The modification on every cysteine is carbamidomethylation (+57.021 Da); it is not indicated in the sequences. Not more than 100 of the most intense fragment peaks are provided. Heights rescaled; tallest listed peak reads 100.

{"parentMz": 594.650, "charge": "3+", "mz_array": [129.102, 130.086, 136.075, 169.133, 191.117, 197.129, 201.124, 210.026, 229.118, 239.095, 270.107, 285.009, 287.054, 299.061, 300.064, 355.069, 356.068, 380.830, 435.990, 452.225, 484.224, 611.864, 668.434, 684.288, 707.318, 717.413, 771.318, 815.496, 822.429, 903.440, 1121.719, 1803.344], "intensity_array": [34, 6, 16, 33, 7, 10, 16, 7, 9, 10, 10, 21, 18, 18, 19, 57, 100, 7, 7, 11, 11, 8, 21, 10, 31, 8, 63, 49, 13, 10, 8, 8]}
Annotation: y6 = 684.288 | y7 = 771.318 | y9(2+) = 484.224 | b6 = 668.434 | b7 = 815.496 | y1-H2O = 129.102 | y1-NH3 = 130.086 | y7-CH4SO = 707.318 | y9-CH4SO = 903.440 | y9-CH4SO(2+) = 452.225
Peptide candidates:
  LKVEVVFPVSSDSM[+15.9949]TK: 90%
Modifications: oxidation on M14 | Chemical formula: C79H132N18O26S | Monoisotopic mass: 1780.9281 Da | Precursor neutral mass: 1780.928 Da | Stretches of unproven order: L1-V6, P8-V9, S11-K16

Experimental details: organism=Arabidopsis thaliana. Sample conditions: material: seedlings; time: 14 days; extract: anti-GFP co-immunoprecipitate. Enzyme: trypsin. MS instrument: Q Exactive. These are deconvoluted peaks, so an ion of higher charge, the precursor included, can appear at its 1+ m/z.